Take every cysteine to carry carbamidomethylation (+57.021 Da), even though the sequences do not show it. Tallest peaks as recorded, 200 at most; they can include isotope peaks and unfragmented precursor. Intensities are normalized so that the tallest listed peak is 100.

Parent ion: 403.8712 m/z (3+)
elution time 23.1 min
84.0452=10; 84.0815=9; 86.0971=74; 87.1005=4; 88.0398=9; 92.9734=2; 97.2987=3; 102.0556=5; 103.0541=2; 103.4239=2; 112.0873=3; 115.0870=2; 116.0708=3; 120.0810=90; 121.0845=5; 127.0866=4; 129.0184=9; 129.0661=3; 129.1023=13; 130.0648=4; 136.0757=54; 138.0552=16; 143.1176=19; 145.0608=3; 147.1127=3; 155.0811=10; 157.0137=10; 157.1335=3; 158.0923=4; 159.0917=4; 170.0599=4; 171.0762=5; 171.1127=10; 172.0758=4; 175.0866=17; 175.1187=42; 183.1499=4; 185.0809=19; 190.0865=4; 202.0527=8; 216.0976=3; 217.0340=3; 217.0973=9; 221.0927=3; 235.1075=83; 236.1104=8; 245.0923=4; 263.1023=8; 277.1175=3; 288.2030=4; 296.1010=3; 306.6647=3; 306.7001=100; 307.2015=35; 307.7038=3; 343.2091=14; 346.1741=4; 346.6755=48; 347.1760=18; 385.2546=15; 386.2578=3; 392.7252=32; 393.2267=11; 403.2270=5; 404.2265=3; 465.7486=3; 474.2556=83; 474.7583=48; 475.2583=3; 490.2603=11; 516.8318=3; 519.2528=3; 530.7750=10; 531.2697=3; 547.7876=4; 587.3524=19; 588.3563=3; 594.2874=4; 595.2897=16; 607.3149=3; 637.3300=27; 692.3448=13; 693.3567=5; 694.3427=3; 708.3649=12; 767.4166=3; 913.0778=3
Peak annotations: y1 +R at 175.1187, y2 +I at 288.2030, y3 +P at 385.2546, y5^2 +AR at 306.7001, y7^2 +GD at 392.7252, y8^2 +Y at 474.2556, y9^2 +F at 547.7876, b2 +DF at 263.1023, y1-NH3 at 158.0923, y7-NH3 at 767.4166, b2-H2O at 245.0923, a1 at 88.0398, a2 at 235.1075, internal YG at 221.0927, Imm-L/I at 86.0971, Imm-R-NH3 at 112.0873, Imm-F at 120.0810, Imm-Y at 136.0757, Imm-L/I+i at 87.1005, Imm-F+i at 121.0845, a2+i at 236.1104, y5^2+i at 307.2015, y5^2+2i at 307.7038, y3+i at 386.2578, y7^2+i at 393.2267, y8^2+i at 474.7583, y8^2+2i at 475.2583
Suggested sequence: DFYGDARPIR
Estimated probability: 99%
Mods: none
Molecular formula: C54H80N16O16
Calculated monoisotopic mass: 1208.5938 Da
Matched intensity: 61%
Bond coverage: 7 of 9
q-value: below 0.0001
Taxon: Caulobacter vibrioides
Precursor neutral mass: 1208.592 Da
Another precursor seems to contribute: VAFSVER, 2+, precursor 404.22. Ions: b2 at 171.1127, y3 at 403.2270, y4 at 490.2603, y5 at 637.3300, y6 at 708.3649

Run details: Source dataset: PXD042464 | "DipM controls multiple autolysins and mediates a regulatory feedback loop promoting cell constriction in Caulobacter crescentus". Sample organism: Caulobacter vibrioides. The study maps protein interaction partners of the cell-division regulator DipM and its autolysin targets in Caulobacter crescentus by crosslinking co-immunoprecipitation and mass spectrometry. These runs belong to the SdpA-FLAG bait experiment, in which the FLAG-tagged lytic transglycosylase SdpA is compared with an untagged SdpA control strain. Sample details: strain: NA1000 derivative; material: cells; extract: anti-FLAG co-immunoprecipitation after formaldehyde crosslinking. Digestion protease: trypsin. The spectra come from Q Exactive Plus, and fragmentation was by HCD.